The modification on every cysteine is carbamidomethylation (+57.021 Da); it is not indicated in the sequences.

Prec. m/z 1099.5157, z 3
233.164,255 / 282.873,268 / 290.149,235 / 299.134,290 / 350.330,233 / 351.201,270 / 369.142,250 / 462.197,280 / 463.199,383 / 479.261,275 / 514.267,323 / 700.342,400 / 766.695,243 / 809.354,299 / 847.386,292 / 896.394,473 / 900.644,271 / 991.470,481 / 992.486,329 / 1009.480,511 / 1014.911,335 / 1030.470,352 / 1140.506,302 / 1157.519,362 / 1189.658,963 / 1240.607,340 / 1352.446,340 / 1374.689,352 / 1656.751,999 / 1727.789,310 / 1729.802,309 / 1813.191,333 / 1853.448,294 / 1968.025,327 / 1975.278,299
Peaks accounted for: 299.13 is internal PSN | 351.20 is y3 | 462.20 is internal PSNY | 514.27 is y4 | 700.34 is y5 | 896.39 is b9 | 991.47 is b10-H2O | 1009.48 is b10 | 1157.52 is y9 | 1656.75 is y14 | 1727.79 is y15
Proposed peptide: SLTTGESGYIPSNYVAPSDSIQAEEWYFGK
ID confidence: 90%
Formula: C149H214N34O51 | Calculated monoisotopic mass: 3295.5197 Da | Precursor error: +1.7 ppm | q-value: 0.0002 | From protein: Tyrosine-protein kinase (SRC, A0A671UFJ5) | Organism: Sparus aurata | Observed mass: 3295.525 Da

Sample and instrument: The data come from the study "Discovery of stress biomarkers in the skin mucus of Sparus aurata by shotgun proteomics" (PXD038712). Organism(s): Sparus aurata. Skin mucus diluted, solubilised with DTT/EDTA buffer, cleaned up with a 2D clean-up kit, SP3 preparation, trypsin/LysC digestion; nanoLC C18 (50 cm) on Q Exactive, positive DDA top-10 HCD. The sample: material: skin mucus; treatment: hypoxia. Digestion was done with trypsin. Acquired on Q Exactive.